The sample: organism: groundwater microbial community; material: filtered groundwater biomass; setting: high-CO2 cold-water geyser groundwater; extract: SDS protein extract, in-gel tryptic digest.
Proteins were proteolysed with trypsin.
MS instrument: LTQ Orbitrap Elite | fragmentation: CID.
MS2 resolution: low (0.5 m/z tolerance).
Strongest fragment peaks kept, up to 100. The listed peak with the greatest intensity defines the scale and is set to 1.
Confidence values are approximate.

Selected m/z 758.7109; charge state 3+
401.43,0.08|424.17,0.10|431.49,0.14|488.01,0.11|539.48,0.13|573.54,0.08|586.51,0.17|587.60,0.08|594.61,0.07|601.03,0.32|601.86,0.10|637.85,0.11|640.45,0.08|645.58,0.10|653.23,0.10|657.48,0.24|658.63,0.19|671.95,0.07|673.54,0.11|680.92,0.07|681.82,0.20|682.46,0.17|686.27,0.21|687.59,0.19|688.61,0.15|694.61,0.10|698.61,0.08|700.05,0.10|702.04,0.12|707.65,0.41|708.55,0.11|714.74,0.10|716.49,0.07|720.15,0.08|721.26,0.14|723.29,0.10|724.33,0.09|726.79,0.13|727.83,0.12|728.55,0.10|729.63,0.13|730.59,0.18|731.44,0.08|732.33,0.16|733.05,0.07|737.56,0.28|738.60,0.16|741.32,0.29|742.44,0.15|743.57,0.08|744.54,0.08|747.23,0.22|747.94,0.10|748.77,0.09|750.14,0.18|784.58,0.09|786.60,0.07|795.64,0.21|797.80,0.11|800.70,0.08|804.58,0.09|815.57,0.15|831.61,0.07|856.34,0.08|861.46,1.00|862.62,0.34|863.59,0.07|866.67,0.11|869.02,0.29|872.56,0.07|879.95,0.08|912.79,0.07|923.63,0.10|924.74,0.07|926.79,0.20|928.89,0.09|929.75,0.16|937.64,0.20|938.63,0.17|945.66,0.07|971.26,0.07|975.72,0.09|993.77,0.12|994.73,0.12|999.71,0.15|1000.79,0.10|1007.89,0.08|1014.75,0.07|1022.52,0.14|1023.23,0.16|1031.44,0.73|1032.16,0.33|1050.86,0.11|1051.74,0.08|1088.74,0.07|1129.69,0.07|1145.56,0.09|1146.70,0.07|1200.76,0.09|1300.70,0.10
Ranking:
* VNPIDFENAEGNLGLANAM[+15.9949]LR, probability 0.99
Molecular formula: C97H156N28O33S
Calculated mass: 2273.1110 Da
Error: -0.1 ppm
Explained intensity: 27%
Cleavages seen: 12 of 20
Measured neutral mass: 2273.111 Da
Marked peaks:
b(4)	424.17
y(11)(2+)	573.54
y(12)(2+)	637.85
y(13)(2+)	673.54
b(6)	686.27
b(13)(2+)	707.65
y(14)(2+)	730.59
y(7)	804.58
y(8)	861.46
y(8) isotope	862.62
y(19)(2+)	1031.44
b(20)(2+)	1050.86
y(10)	1088.74
b(10)	1129.69
y(11)	1145.56
y(11) isotope	1146.70
b(12)	1300.70